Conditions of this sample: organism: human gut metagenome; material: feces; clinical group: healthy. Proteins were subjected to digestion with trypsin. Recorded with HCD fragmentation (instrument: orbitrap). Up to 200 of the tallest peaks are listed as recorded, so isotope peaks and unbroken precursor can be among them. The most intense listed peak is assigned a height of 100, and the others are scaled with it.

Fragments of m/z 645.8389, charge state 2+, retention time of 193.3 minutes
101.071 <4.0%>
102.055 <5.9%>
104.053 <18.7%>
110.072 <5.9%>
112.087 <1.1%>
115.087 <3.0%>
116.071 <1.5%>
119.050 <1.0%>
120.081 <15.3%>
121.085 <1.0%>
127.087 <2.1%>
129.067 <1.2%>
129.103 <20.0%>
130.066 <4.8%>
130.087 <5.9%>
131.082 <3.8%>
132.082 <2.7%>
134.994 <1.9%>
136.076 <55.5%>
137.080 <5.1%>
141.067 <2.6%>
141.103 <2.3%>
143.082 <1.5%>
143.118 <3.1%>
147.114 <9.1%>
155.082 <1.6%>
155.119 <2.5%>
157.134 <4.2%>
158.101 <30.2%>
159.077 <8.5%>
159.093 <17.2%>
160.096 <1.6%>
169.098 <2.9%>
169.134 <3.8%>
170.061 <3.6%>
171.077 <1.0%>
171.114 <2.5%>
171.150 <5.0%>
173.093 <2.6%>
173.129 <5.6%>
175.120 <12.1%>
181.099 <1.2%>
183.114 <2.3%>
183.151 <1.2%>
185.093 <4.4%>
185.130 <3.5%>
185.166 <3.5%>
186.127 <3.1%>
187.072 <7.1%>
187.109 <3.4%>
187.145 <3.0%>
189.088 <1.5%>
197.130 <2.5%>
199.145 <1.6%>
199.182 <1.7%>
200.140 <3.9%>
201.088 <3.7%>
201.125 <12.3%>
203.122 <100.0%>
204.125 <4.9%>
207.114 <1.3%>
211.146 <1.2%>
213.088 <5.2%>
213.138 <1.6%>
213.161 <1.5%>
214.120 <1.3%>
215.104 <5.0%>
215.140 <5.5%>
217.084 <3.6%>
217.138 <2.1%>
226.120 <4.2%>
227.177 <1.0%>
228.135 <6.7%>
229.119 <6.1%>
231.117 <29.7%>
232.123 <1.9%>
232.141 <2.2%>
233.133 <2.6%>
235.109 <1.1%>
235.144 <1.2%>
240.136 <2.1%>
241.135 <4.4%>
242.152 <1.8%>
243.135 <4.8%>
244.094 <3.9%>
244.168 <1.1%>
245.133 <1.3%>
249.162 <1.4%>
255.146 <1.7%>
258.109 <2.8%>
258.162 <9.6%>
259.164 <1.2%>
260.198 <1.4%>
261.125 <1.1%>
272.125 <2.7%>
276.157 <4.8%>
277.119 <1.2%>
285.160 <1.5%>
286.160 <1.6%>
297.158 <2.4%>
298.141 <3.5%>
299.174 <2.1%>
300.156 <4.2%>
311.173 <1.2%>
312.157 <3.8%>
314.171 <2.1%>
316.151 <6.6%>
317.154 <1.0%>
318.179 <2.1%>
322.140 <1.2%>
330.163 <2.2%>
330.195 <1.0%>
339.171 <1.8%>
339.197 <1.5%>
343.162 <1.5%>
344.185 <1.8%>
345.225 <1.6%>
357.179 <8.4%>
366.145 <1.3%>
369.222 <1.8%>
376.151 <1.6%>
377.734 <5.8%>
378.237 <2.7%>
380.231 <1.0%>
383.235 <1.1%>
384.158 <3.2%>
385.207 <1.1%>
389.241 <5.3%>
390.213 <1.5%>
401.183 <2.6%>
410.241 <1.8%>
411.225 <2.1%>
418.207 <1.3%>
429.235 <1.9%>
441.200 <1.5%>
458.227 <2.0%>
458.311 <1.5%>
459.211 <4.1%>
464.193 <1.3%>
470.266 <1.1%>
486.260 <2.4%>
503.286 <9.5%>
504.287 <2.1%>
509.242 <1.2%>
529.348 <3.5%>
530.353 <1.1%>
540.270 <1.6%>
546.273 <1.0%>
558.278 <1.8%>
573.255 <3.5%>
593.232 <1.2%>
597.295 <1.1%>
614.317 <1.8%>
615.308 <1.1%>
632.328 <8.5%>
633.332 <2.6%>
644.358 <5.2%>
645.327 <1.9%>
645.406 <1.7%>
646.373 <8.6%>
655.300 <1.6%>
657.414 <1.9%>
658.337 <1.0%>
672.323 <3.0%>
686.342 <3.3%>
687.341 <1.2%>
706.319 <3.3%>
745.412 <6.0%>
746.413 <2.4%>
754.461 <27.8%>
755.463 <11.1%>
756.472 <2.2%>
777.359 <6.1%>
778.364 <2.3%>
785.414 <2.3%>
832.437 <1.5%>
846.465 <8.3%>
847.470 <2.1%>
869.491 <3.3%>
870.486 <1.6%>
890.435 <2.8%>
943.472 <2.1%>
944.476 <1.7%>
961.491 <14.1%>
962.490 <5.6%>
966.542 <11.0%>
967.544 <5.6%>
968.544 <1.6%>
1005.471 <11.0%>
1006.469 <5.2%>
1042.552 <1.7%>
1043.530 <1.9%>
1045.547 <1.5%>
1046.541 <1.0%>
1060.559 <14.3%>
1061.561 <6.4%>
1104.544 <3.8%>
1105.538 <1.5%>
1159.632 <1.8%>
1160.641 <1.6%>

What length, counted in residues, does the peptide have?
It contains 11 residues.

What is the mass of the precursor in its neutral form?
Applying (m/z − 1.00728) × 2 yields 1289.663 Da.

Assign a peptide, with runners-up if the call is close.
MVVDTLENLEK
Conf.: near certain, 99%

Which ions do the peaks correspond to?
147.114 y1; 276.157 y2; 389.241 y3; 503.286 y4; 632.328 y5; 745.412 y6; 846.465 y7; 961.491 y8; 1060.559 y9; 1159.632 y10; 231.117 b2; 129.103 y1-H2O; 130.087 y1-NH3; 486.260 y4-NH3; 614.317 y5-H2O; 615.308 y5-NH3; 943.472 y8-H2O; 1042.552 y9-H2O; 1043.530 y9-NH3; 203.122 a2; 298.141 int. VDT-H2O; 314.171 int. VVD; 316.151 int. VDT; 339.171 int. LEN-H2O; 344.185 int. TLE; 357.179 int. LEN; 429.235 int. VDTL; 458.227 int. TLEN; 459.211 int. DTLE; 470.266 int. LENL; 102.055 Imm-E; 104.053 Imm-M; 204.125 a2 M+1; 232.123 b2 M+1; 317.154 int. VDT M+1; 504.287 y4 M+1; 633.332 y5 M+1; 746.413 y6 M+1; 847.470 y7 M+1; 944.476 y8-H2O M+1; 962.490 y8 M+1; 1061.561 y9 M+1; 1160.641 y10 M+1
Probable co-eluting peptide: SAYPDPQALIGR (2+, m/z 644.34): 159.077 b2; 175.120 y1; 232.141 y2; 322.140 b3; 345.225 y3; 458.311 y4; 529.348 y5; 754.461 y7; 869.491 y8; 966.542 y9